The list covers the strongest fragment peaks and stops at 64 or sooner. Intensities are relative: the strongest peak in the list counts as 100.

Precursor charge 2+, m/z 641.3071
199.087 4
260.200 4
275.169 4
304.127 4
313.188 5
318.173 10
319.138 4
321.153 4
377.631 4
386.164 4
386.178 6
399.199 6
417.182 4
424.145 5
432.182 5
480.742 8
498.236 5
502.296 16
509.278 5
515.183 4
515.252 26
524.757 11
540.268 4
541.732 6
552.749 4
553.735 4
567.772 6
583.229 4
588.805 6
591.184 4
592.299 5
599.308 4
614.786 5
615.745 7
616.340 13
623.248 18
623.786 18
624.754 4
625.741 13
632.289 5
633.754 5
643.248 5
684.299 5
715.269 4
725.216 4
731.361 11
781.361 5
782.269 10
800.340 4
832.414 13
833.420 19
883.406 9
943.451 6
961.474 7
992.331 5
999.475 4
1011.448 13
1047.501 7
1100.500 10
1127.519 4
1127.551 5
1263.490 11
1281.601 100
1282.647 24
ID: FSSQTDNLAGNK
Estimated probability: 0.99
PTMs: none
Chemical formula: C53H84N16O21
Theoretical neutral mass: 1280.5997 Da
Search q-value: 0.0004
Protein match: Ubiquitin carboxyl-terminal hydrolase 9 (UBP9, P39967)
Protein positions: 69-80
Organism: Saccharomyces cerevisiae
Observed mass: 1280.600 Da
Order taken from the database: L8-A9, G10-K12
Peak labels:
  304.127 b3-H2O+
  318.173 y3+
  432.182 b4-H2O+
  480.742 y9++
  502.296 y5+
  515.252 y10-H2O++
  567.772 y11++
  599.308 y6-NH3+
  616.340 y6+
  731.361 y7+
  832.414 y8+
  943.451 y9-NH3+
  1047.501 y10+
  1281.601 parent+

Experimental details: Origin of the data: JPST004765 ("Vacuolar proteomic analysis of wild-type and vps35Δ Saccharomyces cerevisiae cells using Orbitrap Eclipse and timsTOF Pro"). Sample from Saccharomyces cerevisiae. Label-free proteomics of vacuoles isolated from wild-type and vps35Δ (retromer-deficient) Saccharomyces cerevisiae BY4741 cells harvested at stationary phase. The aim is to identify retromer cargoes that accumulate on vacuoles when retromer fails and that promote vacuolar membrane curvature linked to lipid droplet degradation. Proteins were subjected to digestion with trypsin.